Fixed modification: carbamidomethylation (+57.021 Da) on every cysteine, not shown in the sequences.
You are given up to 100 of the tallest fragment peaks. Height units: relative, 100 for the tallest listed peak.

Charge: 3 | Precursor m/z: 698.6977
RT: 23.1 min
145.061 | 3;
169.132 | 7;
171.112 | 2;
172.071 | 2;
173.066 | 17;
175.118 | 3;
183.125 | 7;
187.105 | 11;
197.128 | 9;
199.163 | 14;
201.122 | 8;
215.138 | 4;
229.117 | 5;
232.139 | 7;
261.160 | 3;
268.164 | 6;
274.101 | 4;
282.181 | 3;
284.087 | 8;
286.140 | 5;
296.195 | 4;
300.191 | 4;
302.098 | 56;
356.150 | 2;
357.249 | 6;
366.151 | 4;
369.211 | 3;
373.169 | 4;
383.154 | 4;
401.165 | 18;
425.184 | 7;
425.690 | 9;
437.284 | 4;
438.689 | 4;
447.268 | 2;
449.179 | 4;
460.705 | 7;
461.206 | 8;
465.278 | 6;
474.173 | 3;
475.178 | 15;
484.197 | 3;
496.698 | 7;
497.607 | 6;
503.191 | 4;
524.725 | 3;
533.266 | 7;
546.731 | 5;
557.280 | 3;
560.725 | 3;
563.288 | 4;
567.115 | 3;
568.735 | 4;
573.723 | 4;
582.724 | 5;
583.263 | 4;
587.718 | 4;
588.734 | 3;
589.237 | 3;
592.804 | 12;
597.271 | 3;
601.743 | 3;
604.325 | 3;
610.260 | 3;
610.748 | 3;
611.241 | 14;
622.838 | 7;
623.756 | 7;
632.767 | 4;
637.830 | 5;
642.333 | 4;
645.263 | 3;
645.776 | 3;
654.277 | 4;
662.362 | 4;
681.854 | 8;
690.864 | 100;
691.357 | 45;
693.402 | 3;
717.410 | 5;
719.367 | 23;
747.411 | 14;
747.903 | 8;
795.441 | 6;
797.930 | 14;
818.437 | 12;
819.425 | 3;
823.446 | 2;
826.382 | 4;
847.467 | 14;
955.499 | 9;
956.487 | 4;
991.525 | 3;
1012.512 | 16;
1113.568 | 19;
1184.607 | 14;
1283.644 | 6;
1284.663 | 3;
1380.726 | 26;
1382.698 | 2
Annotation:
ion	m/z
y(1)	175.118
y(2)	232.139
y(5)	533.266
y(7)	719.367
y(8)	818.437
y(9)	955.499
y(10)	1012.512
y(11)	1113.568
y(11)(2+)	557.280
y(12)	1184.607
y(12)(2+)	592.804
y(13)(2+)	642.333
y(14)	1380.726
y(14)(2+)	690.864
y(15)(2+)	747.411
y(16)(2+)	797.930
y(17)(2+)	847.467
b(3)	302.098
b(4)	401.165
y(14)-18(2+)	681.854
b(3)-18	284.087
b(4)-18	383.154
b(6)-18	583.263
a(2)	145.061
a(3)	274.101
a(4)	373.169
internal PV-28	169.132
internal VA	171.112
internal PV	197.128
internal VT	201.122
internal TL	215.138
internal EV	229.117
internal PVA	268.164
internal VVT-18	282.181
internal GEV	286.140
internal VVT	300.191
internal PVAT	369.211
Rank 1: DGEVVTLPVATGHVSVTAEGR 99%
Modified residues: none | Chemical formula: C89H148N26O32 | Error: -1.9 ppm | Explained intensity: 56% | Neutral mass: 2093.071 Da | Termini: one end was not made by the enzyme | Residues the ladder does not order: D1-E3, S15-V16, T17-E19

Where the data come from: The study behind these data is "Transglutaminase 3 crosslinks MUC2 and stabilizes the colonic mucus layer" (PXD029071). The sample was sourced from Mus musculus. The study asks whether transglutaminase 3 (TGM3) cross-links the MUC2 mucin and stabilizes the colonic mucus layer. Colonic mucus from wild-type and Tgm3 knockout mice was separated by composite agarose-PAGE, and MUC2 bands were excised and analysed by LC-MS/MS to characterise the mucin. Sample details: strain: C57BL/6N; material: colonic mucus, MUC2 gel band; genotype: wild type. Protein cleavage by trypsin. The mass spectrometer used for acquisition was Q Exactive HF.